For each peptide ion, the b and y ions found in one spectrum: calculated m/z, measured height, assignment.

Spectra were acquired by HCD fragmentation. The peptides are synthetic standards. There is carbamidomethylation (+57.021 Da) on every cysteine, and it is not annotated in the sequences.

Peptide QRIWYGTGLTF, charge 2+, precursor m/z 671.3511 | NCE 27
166.086 80 y1
267.134 100 y2
285.167 6 b2
398.251 5 b3
481.746 15 b8^2
538.287 8 y5
538.288 8 b9^2
584.330 14 b4
588.812 39 b10^2
747.394 19 b5
758.372 6 y7
804.415 11 b6
905.463 23 b7
962.484 58 b8
1057.535 5 y9
1075.568 78 b9
1176.616 16 b10

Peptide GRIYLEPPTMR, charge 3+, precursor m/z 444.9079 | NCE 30
175.119 18 y1
214.130 5 b2
252.634 14 y4^2
301.160 69 y5^2
306.159 2 y2
327.214 6 b3
407.207 11 y3
490.277 36 b4
504.260 100 y4
601.313 96 y5
603.361 47 b5
730.355 2 y6
732.404 78 b6

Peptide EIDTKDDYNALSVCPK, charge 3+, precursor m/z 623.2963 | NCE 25
243.134 6 b2
244.166 10 y2
295.652 2 y5^2
352.194 9 y6^2
358.161 1 b3
404.196 10 y3
503.265 16 y4
547.735 8 b9^2
583.254 12 b10^2
590.297 100 y5
683.312 1 b12^2
703.381 53 y6
755.864 8 y13^2
774.418 17 y7
813.377 30 y14^2
869.919 2 y15^2
888.461 7 y8
980.421 4 b8
1094.464 2 b9
1165.501 8 b10

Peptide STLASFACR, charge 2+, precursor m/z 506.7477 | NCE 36
175.119 13 y1
189.087 19 b2
277.131 1 y4^2
302.171 5 b3
335.150 5 y2
373.208 2 b4
406.187 15 y3
553.255 23 y4
640.287 83 y5
711.324 100 y6
824.408 40 y7

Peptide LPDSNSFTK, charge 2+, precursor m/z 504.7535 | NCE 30
147.113 3 y1
211.144 3 b2
248.160 3 y2
326.171 1 b3
395.229 1 y3
413.203 1 b4
448.211 100 y8^2
482.261 2 y4
596.304 2 y5
614.278 1 b6
683.336 13 y6
798.363 30 y7
895.416 26 y8

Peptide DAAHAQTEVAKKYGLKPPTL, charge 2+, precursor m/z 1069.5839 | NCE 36
187.071 1 b2
233.150 5 y2
258.108 1 b3
330.202 21 y3
395.167 22 b4
427.255 100 y4
466.204 17 b5
555.350 6 y5
594.263 9 b6
695.311 3 b7
707.360 1 b13^2
725.456 1 y7
735.870 1 b14^2
792.412 1 b15^2
824.353 8 b8
856.460 5 b16^2
872.504 1 y16^2
904.986 2 b17^2
923.422 7 b9
941.033 1 y17^2
976.552 1 y18^2
994.459 5 b10
1004.037 1 b19^2
1012.070 1 y19^2
1016.614 1 y9
1122.554 2 b11
1144.709 1 y10
1215.746 2 y11
1250.649 2 b12
1314.814 1 y12
1413.712 1 b13
1583.818 1 b15

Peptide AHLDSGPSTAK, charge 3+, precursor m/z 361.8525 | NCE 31
147.113 43 y1
209.103 100 b2
218.150 45 y2
252.145 43 y5^2
319.198 29 y3
322.187 32 b3
406.230 76 y4
437.214 31 b4
503.282 39 y5
524.246 12 b5
560.304 4 y6
581.268 28 b6

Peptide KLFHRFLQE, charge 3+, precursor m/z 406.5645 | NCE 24
148.060 90 y1
242.186 3 b2
263.660 3 b4^2
276.119 7 y2
341.711 8 b5^2
389.203 100 y3
415.245 13 b6^2
471.787 84 b7^2
488.754 4 y7^2
526.314 2 b4
535.817 99 b8^2
545.296 10 y8^2
692.373 2 y5
942.567 4 b7

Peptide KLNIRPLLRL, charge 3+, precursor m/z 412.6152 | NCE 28
132.102 1 y1
242.186 1 b2
288.203 1 y2
306.216 1 y5^2
313.211 1 b5^2
356.229 1 b3
384.266 2 y6^2
418.279 1 b7^2
440.808 4 y7^2
469.313 1 b4
474.821 1 b8^2
497.830 72 y8^2
514.371 1 y4
552.872 1 b9^2
554.372 100 y9^2
611.424 7 y5
625.414 1 b5

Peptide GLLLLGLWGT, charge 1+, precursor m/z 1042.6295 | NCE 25
284.197 7 b3
363.166 3 y3
397.281 18 b4
510.365 13 b5
533.272 5 y5
567.386 35 b6
646.356 9 y6
680.471 41 b7
866.550 27 b8
923.571 100 b9